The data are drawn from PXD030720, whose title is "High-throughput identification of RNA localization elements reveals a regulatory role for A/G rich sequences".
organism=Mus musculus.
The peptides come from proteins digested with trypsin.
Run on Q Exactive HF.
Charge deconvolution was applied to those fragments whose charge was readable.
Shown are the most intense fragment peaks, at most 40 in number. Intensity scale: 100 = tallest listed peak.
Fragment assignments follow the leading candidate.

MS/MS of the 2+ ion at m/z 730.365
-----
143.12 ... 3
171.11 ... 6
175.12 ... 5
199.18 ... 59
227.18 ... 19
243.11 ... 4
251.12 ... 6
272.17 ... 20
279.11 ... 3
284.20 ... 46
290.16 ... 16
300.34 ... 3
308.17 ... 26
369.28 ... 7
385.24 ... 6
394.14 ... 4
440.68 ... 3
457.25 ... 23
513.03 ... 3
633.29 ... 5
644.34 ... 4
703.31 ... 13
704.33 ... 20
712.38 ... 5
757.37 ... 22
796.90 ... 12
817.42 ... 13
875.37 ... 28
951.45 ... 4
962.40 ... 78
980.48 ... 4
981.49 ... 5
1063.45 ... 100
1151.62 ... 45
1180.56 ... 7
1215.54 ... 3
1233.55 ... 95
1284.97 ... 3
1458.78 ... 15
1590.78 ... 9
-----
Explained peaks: 175.12 y1 +R, 272.17 y2 +P, 457.25 y4 +AN, 703.31 y6 +MD, 875.37 y8 +GD, 962.40 y9 +S, 1063.45 y10 +T, 1233.55 y12 +GL, 227.18 b2 +LI, 284.20 b3 +G, 1215.54 y12-H2O, 199.18 a2, 143.12 internal IG-CO, 171.11 internal IG, 385.24 internal IGLT
What it could be:
* LIGLTSGDMDANPR - 99%
Molecular formula: C60H102N18O22S
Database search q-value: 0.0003
Source protein: RNA-binding protein 27 (Rbm27, Q5SFM8)
Neutral mass: 1458.715 Da
Order taken from the database: G7-D8, M9-D10, A11-N12